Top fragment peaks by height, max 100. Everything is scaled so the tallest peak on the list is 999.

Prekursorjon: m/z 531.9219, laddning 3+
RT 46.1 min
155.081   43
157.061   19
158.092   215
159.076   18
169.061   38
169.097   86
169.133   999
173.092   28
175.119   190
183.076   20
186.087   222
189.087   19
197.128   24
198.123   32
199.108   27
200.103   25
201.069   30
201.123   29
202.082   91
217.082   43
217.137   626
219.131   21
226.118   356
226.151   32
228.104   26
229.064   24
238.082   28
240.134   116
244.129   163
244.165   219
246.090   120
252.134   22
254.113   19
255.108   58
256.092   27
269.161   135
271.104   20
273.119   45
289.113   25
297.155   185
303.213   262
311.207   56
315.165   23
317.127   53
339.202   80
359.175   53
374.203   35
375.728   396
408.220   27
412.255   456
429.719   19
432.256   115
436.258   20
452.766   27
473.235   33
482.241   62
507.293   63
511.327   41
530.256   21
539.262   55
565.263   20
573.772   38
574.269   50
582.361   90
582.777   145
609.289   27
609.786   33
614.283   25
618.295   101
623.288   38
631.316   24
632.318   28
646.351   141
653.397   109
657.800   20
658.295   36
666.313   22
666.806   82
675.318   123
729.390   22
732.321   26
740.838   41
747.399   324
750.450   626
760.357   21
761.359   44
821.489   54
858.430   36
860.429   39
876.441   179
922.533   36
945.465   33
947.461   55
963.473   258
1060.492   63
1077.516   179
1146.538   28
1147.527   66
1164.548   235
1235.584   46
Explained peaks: {"y1 +R": 175.12, "y2 +K": 303.21, "y3 +E": 432.26, "y5 +DV": 646.35, "y6 +T": 747.40, "y6²⁺": 374.20, "y7 +E": 876.44, "y8 +S": 963.47, "y8²⁺": 482.24, "y9 +N": 1077.52, "y9²⁺": 539.26, "y10 +S": 1164.55, "y10²⁺": 582.78, "y11 +A": 1235.58, "y11²⁺": 618.30, "y12²⁺ +N": 675.32, "y13²⁺ +M": 740.84, "b3 +LMN": 359.18, "y1-NH3": 158.09, "y5-NH3²⁺": 315.17, "y6-H2O": 729.39, "y7-H2O": 858.43, "y7-H2O²⁺": 429.72, "y8-H2O": 945.47, "y8-H2O²⁺": 473.24, "y9-NH3": 1060.49, "y9-H2O²⁺": 530.26, "y10-H2O": 1146.54, "y10-NH3": 1147.53, "y10-H2O²⁺": 573.77, "y10-NH3²⁺": 574.27, "y11-H2O²⁺": 609.29, "y11-NH3²⁺": 609.79, "y12-H2O²⁺": 666.31, "y12-NH3²⁺": 666.81, "y13-NH3²⁺": 732.32, "a2": 217.14, "internal AS": 159.08, "internal NA": 186.09, "internal SE-CO": 189.09, "internal SN": 202.08, "internal SE": 217.08, "internal MN": 246.09, "internal NAS-H2O": 255.11, "internal SNS-H2O": 271.10, "internal NAS": 273.12, "internal SNS": 289.11, "internal MNA": 317.13}
Plausible peptides:
1) LMNASNSETDVEKR - high, 99%
Molecular formula: C63H108N20O26S
Calculated monoisotopic mass: 1592.7464 Da
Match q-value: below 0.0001
Protein match: Oligopeptide/dipeptide ABC transporter, periplasmic substrate-binding protein (SPO3774, Q5LLZ1)
Protein positions: 453-466
Measured neutral mass: 1592.744 Da
Stretches of unproven order: D10-V11
Further peaks fit a co-eluting peptide: AATAPAAVPAPK [z=2] - b3 244.13, y2 244.17, y4 412.26, y5 511.33, y6 582.36, y7 653.40, y8 750.45, y9 821.49, y10 922.53

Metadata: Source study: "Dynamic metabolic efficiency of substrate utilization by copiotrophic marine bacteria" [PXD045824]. Species in the dataset: Alteromonas macleodii and Ruegeria pomeroyi DSS-3. Sample conditions: strain: DSS-3; material: cells; medium: acetate. The protease here was trypsin. Spectrometer: Orbitrap Fusion.